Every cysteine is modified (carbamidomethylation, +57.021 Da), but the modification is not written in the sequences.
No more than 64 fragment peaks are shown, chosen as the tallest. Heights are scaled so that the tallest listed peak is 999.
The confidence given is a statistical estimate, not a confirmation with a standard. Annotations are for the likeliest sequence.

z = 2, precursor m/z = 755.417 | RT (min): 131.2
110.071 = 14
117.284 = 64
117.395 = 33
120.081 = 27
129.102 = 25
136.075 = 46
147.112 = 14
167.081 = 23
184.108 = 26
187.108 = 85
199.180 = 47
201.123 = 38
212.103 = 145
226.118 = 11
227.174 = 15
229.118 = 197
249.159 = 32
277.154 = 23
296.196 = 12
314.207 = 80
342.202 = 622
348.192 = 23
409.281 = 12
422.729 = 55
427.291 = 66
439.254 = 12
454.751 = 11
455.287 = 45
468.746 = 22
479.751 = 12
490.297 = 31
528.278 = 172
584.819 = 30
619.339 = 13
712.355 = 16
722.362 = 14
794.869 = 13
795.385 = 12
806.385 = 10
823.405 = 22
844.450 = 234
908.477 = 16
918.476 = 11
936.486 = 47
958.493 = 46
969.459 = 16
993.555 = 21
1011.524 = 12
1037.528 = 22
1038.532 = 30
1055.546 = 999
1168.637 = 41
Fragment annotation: 490.297: y4, 619.339: y5, 844.450: y7, 422.729: y7++, 958.493: y8, 479.751: y8++, 1055.546: y9, 528.278: y9++, 1168.637: y10, 584.819: y10++, 229.118: b2, 342.202: b3, 455.287: b4, 1037.528: y9-H2O, 201.123: a2, 314.207: a3, 427.291: a4, 184.108: PN-CO internal, 199.180: II-CO internal, 212.103: PN internal, 226.118: PQ internal, 227.174: II internal, 439.254: DIIP internal, 722.362: PNPQER internal
Proposed sequence: IDIIPNPQERTLT, probability 99%
Mods: none
Formula: C66H112N18O22
Calculated monoisotopic mass: 1508.8199 Da
Intensity explained: 81%
Cleavages seen: 7 of 12
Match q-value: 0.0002
Source protein: Heat shock protein HSP 90-beta (HSP90AB1, P08238)
Position in protein: 73-85
Taxon: Homo sapiens
Neutral mass: 1508.819 Da
Residues whose order the peaks leave open: I1-D2, P7-Q8, R10-T13

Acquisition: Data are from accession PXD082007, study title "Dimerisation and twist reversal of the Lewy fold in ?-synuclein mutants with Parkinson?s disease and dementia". The sample comes from Homo sapiens. Recorded for this sample: material: brain; extract: sarkosyl-insoluble fraction; method: label-free LC-MS/MS, Q Exactive Plus. Proteins were cut into peptides with trypsin. Fragmentation | HCD.